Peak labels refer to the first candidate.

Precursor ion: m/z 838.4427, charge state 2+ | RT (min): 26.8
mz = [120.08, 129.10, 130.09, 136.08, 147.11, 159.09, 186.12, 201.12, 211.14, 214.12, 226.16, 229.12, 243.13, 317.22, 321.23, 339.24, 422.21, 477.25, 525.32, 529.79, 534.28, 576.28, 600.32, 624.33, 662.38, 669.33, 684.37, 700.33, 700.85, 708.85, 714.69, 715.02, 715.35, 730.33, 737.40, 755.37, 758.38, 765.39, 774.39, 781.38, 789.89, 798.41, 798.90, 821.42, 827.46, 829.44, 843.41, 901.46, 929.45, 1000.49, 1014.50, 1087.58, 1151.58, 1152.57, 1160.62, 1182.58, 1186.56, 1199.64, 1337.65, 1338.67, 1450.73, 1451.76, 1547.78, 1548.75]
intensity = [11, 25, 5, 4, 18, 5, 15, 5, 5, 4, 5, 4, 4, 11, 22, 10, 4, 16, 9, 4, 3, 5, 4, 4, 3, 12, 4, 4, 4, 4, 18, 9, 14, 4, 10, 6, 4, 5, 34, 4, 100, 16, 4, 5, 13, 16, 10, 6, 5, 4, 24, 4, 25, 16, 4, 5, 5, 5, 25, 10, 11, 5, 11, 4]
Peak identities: y1 (147.11); y3 (317.22); y4 (477.25); y6 (737.40); y8 (1014.50); y9 (1151.58); y9++ (576.28); y10 (1337.65); y10++ (669.33); y11 (1450.73); y12 (1547.78); y12++ (774.39); b2 (226.16); b3 (339.24); b4 (525.32); b5 (662.38); b9 (1199.64); b9++ (600.32); b11++ (708.85); b12++ (765.39); y1-H2O (129.10); y1-NH3 (130.09); b3-H2O (321.23); b11-NH3++ (700.33); precursor-H2O++ (829.44); int PL (211.14); immonium F (120.08); immonium Y (136.08); immonium W (159.09)
Rank 1: KPLWHNYFLC[Carbamidomethyl]GLK
Conf.: 99%
Theoretical neutral mass: 1674.8705 Da
Intensity explained: 51%
Cleavages seen: 10 of 12
Organism: Homo sapiens
Observed mass: 1674.871 Da
Stretches of unproven order: N6-Y7, F8-L9

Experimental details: Material from Homo sapiens was analysed. The peptide ions were fragmented by HCD.